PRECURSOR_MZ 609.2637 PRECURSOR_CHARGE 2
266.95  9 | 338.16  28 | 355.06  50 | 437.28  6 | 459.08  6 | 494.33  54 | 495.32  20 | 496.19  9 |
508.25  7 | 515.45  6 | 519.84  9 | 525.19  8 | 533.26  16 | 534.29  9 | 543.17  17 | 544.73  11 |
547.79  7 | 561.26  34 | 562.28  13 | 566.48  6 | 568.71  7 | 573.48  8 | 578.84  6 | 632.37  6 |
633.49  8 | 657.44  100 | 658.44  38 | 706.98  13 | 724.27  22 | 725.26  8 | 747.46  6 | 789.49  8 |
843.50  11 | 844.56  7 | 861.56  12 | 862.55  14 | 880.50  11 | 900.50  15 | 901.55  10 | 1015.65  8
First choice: DSDGWYGVYR
Certainty: confident
PTMs: none
Theoretical neutral mass: 1216.5149 Da
Mass error: -1.7 ppm
Matched intensity: 66%
Bond coverage: 7 of 9
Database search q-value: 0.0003
Order not shown by the fragments: D1-S2, Y9-R10
Peak labels:
266.95  9 <?> | 338.16  28 <y2> | 355.06  50 <?> | 437.28  6 <y3> | 459.08  6 <?> | 494.33  54 <y4> | 495.32  20 <y4 isotope> | 496.19  9 <?> |
508.25  7 <y8^2> | 515.45  6 <?> | 519.84  9 <?> | 525.19  8 <?> | 533.26  16 <a5> | 534.29  9 <?> | 543.17  17 <b5-18> | 544.73  11 <?> |
547.79  7 <?> | 561.26  34 <b5> | 562.28  13 <b5 isotope> | 566.48  6 <?> | 568.71  7 <?> | 573.48  8 <?> | 578.84  6 <?> | 632.37  6 <?> |
633.49  8 <?> | 657.44  100 <y5> | 658.44  38 <y5 isotope> | 706.98  13 <?> | 724.27  22 <b6> | 725.26  8 <b6 isotope> | 747.46  6 <?> | 789.49  8 <?> |
843.50  11 <y6> | 844.56  7 <y6 isotope> | 861.56  12 <?> | 862.55  14 <?> | 880.50  11 <b8> | 900.50  15 <y7> | 901.55  10 <y7 isotope> | 1015.65  8 <y8>

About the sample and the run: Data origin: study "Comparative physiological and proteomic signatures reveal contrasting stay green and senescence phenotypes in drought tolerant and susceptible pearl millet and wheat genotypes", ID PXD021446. Species listed for the study: Triticum aestivum and [Pennisetum] glaucum subsp. monodii. For digestion, trypsin was used. Run on LTQ Orbitrap Elite, fragmented with CID. Fragment masses are of low resolution, good to about 0.5 m/z.